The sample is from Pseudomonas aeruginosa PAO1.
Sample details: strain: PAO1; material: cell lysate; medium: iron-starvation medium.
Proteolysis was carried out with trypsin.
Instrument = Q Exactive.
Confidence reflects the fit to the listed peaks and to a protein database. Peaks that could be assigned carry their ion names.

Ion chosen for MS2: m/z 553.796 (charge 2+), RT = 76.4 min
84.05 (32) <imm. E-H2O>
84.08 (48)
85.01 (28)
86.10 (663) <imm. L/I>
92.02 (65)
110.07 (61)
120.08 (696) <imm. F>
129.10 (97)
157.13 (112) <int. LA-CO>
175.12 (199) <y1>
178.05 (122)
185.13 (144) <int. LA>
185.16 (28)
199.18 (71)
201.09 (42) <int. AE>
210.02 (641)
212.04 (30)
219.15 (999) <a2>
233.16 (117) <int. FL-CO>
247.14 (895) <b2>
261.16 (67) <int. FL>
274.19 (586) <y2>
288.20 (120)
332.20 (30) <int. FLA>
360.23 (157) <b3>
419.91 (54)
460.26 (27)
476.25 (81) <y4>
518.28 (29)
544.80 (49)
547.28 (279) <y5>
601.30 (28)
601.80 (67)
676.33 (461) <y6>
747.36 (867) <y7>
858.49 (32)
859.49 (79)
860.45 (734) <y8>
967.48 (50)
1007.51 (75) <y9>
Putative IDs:
  VFLAEASDVR 0.99
Chemical formula: C49H79N13O16 | Calculated mass: 1105.5768 Da | Intensity explained: 81% | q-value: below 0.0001 | Protein match: Probable hemin degrading factor (PA4709, Q9HV89) | Protein's organism: Pseudomonas aeruginosa | Measured neutral mass: 1105.577 Da